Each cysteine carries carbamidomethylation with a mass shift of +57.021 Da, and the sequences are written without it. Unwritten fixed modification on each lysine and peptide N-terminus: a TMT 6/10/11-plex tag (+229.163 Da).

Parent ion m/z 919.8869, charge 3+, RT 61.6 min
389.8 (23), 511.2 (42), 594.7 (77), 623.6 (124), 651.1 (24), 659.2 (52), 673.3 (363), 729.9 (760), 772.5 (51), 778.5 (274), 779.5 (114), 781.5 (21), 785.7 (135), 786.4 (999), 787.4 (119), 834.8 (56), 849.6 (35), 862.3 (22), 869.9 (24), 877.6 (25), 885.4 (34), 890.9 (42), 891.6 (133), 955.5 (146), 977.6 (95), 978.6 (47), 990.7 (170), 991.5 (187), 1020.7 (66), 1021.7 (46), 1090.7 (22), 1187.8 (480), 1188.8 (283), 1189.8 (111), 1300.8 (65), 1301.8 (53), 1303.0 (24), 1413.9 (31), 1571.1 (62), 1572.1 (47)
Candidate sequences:
1. GRVPAAPAAPAGVILPLAGAPPAGAPIR | 90%
Mods: only the fixed ones
Formula: C124[13C]4H214N35[15N]O31
Calculated mass: 2756.6380 Da
Precursor mass error: +0.3 ppm
Matched intensity: 79%
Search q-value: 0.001
Measured neutral mass: 2756.639 Da
Order not fixed by the main ion series: G1-A6, P7-A9, P10-A11, A18-G19, P21-R28
Peak labels:
m/z 389.8: y8 2+
m/z 511.2: b9 2+
m/z 623.6: b12 2+
m/z 651.1: y14 2+
m/z 673.3: b13 2+
m/z 729.9: b14 2+
m/z 778.5: y8
m/z 779.5: y8 isotope
m/z 781.5: b6
m/z 785.7: y17 2+
m/z 786.4: b15 2+
m/z 834.8: b16 2+
m/z 849.6: y9
m/z 869.9: y19 2+
m/z 955.5: b19 2+
m/z 977.6: y11
m/z 978.6: y11 isotope
m/z 990.7: b20 2+
m/z 1020.7: b9
m/z 1021.7: b9 isotope
m/z 1090.7: y12
m/z 1187.8: y13
m/z 1300.8: y14
m/z 1301.8: y14 isotope
m/z 1413.9: y15
m/z 1571.1: b15
m/z 1572.1: b15 isotope

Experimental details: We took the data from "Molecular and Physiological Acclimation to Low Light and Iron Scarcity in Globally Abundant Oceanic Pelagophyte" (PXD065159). The sample was obtained from Pelagomonas calceolata. Conditions of this sample: strain: CCMP1756; material: cells; medium: Aquil synthetic seawater; mixed conditions: iron replete, deplete and resupply at high and low light, day and night, plus pooled reference; fraction: 10. enzyme=trypsin. Mass spectrometer: LTQ Orbitrap Velos. Fragmentation method: CID. Fragments were measured at unit resolution, so match them within 0.5 m/z.